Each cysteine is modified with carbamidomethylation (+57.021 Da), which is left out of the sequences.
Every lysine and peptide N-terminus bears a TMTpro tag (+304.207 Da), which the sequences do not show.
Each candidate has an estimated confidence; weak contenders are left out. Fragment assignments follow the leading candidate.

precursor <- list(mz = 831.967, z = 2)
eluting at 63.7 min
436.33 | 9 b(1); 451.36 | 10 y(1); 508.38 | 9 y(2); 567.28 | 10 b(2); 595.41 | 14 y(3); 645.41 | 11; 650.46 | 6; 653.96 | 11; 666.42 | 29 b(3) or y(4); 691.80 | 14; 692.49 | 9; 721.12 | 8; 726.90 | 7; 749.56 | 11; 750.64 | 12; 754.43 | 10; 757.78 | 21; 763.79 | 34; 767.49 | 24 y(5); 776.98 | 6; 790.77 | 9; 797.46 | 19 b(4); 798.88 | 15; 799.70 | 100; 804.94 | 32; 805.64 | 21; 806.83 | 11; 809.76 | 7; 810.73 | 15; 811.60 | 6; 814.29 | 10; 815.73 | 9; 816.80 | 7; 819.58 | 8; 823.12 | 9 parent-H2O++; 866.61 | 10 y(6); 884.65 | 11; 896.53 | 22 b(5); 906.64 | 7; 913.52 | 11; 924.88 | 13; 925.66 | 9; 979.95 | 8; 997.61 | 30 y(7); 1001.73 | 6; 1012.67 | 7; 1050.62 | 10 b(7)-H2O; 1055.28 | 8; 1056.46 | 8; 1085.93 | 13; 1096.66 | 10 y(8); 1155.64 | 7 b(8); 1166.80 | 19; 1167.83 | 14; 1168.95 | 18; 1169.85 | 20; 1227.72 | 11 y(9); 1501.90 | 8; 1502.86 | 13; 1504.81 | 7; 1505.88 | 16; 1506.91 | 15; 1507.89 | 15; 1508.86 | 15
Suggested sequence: MMVMVTASGK (very strong)
Monoisotopic mass: 1661.9164 Da | Intensity explained: 26% | Backbone bonds with an ion: 8 of 9 | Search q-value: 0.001 | Protein: ER membrane protein complex subunit 1 (EMC1, Q8N766) | Residues: 535-544 | Protein's organism: Homo sapiens | Order not fixed by the main ion series: T6-A7

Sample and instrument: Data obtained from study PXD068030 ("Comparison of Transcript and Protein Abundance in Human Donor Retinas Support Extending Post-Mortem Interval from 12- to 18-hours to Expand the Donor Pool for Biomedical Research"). The sample originates from Homo sapiens. Sample conditions: material: retina (macular punch inferior to fovea); mixed in multiplex: post-mortem interval 12 h and 18 h, 7 donors; fraction: high pH fraction 40% acetonitrile. Enzymatic digestion was performed using trypsin. Mass spectrometer: Orbitrap Eclipse. Fragmentation method: CID. Fragment tolerance: 0.5 m/z.